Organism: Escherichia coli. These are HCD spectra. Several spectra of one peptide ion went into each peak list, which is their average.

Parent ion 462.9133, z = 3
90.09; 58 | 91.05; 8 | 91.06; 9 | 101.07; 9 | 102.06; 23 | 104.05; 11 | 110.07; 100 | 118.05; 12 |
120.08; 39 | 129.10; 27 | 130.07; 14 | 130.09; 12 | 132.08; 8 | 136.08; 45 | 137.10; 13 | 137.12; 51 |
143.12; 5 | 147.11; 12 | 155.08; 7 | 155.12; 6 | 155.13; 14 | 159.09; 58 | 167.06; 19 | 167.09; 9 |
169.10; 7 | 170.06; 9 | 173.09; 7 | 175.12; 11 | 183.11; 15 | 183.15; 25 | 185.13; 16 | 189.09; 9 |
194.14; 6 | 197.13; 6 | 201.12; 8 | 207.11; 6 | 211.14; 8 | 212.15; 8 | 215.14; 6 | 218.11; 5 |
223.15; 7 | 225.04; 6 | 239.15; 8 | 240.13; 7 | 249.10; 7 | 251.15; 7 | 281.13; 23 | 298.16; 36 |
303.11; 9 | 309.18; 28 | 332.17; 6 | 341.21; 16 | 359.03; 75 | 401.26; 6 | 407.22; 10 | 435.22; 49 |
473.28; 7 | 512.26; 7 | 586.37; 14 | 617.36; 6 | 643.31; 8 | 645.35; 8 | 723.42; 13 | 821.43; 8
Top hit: MR[Label:13C(6)15N(4)]HPLVMGNWK[Label:13C(6)15N(2)] (0.99)
Chemical formula: C49[13C]12H97N13[15N]6O13S2
From protein: Triosephosphate isomerase (tpiA, P0A858)
Stretches of unproven order: M1-R2, P4-L5, M7-N9
Labelled peaks: 104.05 is Imm-M; 110.07 is Imm-H; 137.12 is y1-H2O; 155.13 is y1; 159.09 is Imm-W; 218.11 is b3²⁺; 281.13 is b2-NH3; 298.16 is b2; 303.11 is int MGN; 341.21 is y2; 407.22 is a3; 435.22 is b3; 617.36 is a5; 643.31 is y5; 645.35 is b5